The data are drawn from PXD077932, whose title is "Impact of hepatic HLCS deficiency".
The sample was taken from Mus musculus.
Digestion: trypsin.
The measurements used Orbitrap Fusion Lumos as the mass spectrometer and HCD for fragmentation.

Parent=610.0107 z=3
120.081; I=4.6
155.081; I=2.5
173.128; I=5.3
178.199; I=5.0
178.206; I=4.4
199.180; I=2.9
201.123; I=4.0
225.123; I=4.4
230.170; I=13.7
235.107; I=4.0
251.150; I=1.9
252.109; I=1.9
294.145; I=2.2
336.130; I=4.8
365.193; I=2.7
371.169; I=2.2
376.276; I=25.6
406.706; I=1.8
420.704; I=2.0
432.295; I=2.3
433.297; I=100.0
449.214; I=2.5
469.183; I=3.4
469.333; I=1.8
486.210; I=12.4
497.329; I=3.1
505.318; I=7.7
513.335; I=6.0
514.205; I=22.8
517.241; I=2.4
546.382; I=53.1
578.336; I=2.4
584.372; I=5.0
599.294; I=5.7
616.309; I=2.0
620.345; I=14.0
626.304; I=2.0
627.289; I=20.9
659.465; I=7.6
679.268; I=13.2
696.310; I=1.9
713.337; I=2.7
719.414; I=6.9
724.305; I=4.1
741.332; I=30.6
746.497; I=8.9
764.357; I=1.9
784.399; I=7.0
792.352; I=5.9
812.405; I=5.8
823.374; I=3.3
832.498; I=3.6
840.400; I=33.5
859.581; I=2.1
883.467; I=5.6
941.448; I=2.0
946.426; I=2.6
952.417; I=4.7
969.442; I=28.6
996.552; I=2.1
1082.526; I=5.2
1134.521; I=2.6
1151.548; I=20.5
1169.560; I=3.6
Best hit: DFNHINVELSLLGK(+229.16), probability 99%
Modifications: a TMT 6/10/11-plex tag on K14
Molecular formula: C80[13C]4H135N20[15N]O24
Share of listed intensity explained: 77%
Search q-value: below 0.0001
Neutral mass: 1827.010 Da
Stretches of unproven order: D1-H4
Ions assigned:
* 376.276 = y_1
* 433.297 = y_2
* 546.382 = y_3
* 659.465 = y_4
* 746.497 = y_5
* 859.581 = y_6
* 514.205 = b_4
* 627.289 = b_5
* 741.332 = b_6
* 371.169 = b_6^2
* 840.400 = b_7
* 420.704 = b_7^2
* 969.442 = b_8
* 1082.526 = b_9
* 1169.560 = b_10
* 724.305 = b_6-NH3
* 823.374 = b_7-NH3
* 952.417 = b_8-NH3
* 1151.548 = b_10-H2O
* 235.107 = a_2
* 486.210 = a_4
* 599.294 = a_5
* 713.337 = a_6
* 812.405 = a_7
* 941.448 = a_8
* 173.128 = int. LS-CO
* 201.123 = int. LS
* 251.150 = int. HI
* 252.109 = int. NH
* 365.193 = int. NHI
* 120.081 = immonium F
* 230.170 = intact tag